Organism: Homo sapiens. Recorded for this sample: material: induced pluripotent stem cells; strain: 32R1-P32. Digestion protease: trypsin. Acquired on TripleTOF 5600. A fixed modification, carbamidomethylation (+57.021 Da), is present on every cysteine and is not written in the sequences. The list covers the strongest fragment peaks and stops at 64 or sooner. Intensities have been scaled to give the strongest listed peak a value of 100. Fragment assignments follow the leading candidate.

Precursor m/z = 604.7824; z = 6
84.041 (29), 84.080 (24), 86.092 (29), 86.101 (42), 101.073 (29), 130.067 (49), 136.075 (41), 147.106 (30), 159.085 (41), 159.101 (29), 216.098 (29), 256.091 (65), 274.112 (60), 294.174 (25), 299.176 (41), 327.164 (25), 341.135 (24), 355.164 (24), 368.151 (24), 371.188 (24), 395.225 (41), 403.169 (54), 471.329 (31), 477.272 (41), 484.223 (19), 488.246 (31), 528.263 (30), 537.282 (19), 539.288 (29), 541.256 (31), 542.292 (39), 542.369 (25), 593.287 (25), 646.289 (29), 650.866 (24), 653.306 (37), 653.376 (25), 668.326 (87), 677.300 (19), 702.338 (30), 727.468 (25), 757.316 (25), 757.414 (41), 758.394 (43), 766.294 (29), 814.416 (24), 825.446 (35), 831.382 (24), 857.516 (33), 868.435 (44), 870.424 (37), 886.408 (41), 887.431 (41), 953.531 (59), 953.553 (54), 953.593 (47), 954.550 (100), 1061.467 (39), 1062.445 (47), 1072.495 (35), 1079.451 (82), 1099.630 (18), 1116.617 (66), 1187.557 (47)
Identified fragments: 84.080 [imm K-NH3], 136.075 [imm Y], 294.174 [y_2], 327.164 [y_5-NH3++], 395.225 [y_3], 539.288 [b_5-H2O], 542.292 [y_4], 668.326 [b_6-H2O], 831.382 [b_7-H2O], 868.435 [y_7-H2O], 886.408 [y_7], 1062.445 [b_9-NH3], 1072.495 [y_8], 1079.451 [b_9], 1187.557 [y_9]
Peptide candidates: {"EALKDEYDDLSDLTAAQQETLSDWESQFTFK": 0.60}
Neutral mass: 3622.651 Da